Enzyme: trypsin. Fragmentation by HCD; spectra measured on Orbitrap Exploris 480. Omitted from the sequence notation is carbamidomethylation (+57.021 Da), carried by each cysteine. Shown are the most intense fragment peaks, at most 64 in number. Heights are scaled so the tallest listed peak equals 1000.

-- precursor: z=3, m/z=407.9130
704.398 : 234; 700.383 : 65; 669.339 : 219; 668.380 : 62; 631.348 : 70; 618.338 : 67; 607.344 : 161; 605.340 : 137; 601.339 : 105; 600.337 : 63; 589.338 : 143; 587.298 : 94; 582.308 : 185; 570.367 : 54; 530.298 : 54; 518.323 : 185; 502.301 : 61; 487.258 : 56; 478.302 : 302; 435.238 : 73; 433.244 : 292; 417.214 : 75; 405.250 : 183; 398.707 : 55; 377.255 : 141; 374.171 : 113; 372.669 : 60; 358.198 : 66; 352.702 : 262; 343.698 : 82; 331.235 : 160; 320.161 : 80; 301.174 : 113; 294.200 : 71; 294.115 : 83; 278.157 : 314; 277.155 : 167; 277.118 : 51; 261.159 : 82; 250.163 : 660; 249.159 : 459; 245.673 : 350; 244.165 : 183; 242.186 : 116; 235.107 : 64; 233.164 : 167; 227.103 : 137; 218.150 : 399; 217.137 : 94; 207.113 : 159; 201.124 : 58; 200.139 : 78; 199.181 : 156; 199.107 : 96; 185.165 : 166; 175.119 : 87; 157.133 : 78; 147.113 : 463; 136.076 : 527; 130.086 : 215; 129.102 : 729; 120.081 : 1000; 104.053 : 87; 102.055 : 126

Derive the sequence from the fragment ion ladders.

The precursor's neutral mass is 1220.717 Da, given m/z 407.9130 and charge 3+.

y series, C-terminal end first, starting from the mass of water plus a proton (19.018):
y1 147.113: +128.095 = K
y2 218.150: +71.037 = A
y3 331.235: +113.085 = L/I
y4 478.302: +147.067 = F
y5 607.344: +129.042 = E
y6 704.398: +97.054 = P
Delta mass, final y ion to intact peptide (MH+): 517.33 = an unresolved gap

From a start of one proton (1.007), the b ions read from the N-terminal end:
b2 242.186: +241.179 = maybe K + L/I; order not shown
b3 405.250: +163.064 = Y

b 405.250 plus y 704.398 differs from the neutral mass plus two protons by 113.08 = L/I

Combined: (241.179 Da)YLPEFLAK. These steps give only the mass of each gap. Mass does not tell L from I, so L stands for either.

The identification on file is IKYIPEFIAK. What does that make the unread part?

The gap of 241.179 is IK, calculated 241.179.
Calculated mass 1220.717 Da; observed 1220.717 Da.

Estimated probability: 0.99
Fragment ions: E immonium = 102.055 | F immonium = 120.081 | y1-H2O = 129.102 | y1-NH3 = 130.086 | Y immonium = 136.076 | y1 = 147.113 | y2-H2O = 200.139 | y2-NH3 = 201.124 | y2 = 218.150 | b2 = 242.186 | y3 = 331.235 | y6-H2O++ = 343.698 | y6++ = 352.702 | internal PEF = 374.171 | a3 = 377.255 | b3 = 405.250 | y4 = 478.302 | internal IPEF = 487.258 | internal KYIP = 502.301 | y5-H2O = 589.338 | y5 = 607.344 | y6 = 704.398